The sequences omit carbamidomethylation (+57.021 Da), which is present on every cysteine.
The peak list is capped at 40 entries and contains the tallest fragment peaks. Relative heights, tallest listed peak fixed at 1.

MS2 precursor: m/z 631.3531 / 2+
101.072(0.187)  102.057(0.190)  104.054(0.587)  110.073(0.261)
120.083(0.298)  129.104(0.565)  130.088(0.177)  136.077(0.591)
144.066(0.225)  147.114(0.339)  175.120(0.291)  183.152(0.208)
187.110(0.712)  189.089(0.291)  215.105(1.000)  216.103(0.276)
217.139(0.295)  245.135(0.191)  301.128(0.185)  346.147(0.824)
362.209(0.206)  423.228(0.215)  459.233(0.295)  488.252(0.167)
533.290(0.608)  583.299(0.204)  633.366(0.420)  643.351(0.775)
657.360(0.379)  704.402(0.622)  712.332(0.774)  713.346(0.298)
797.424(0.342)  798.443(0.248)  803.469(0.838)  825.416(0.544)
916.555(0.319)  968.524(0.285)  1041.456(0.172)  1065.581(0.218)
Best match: DVMIVAGTLTNK, 99%
Formula: C54H96N14O18S
Theoretical neutral mass: 1260.6748 Da
Error: +13.4 ppm
Matched intensity: 47%
Protein's organism: Homo sapiens
Peptide ends: one end was not made by the enzyme
Peaks accounted for:
- immonium M, 104.054
- y1-H2O, 129.104
- y1-NH3, 130.088
- y1, 147.114
- a2, 187.110
- b2, 215.105
- internal MI-CO, 217.139
- internal MI, 245.135
- b3, 346.147
- y3, 362.209
- b4, 459.233
- y6, 633.366
- y7, 704.402
- y8, 803.469
- y9, 916.555

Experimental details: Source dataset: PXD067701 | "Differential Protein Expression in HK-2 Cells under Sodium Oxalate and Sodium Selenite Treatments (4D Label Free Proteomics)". Species: Homo sapiens. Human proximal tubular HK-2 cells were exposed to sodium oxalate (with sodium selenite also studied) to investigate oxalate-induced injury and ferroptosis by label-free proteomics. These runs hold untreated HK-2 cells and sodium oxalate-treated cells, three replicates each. Experimental condition: strain: HK-2; material: cells; treatment: sodium oxalate. Proteins were cut into peptides with trypsin. The fragmentation method was HCD, and the measurements were made on Q Exactive.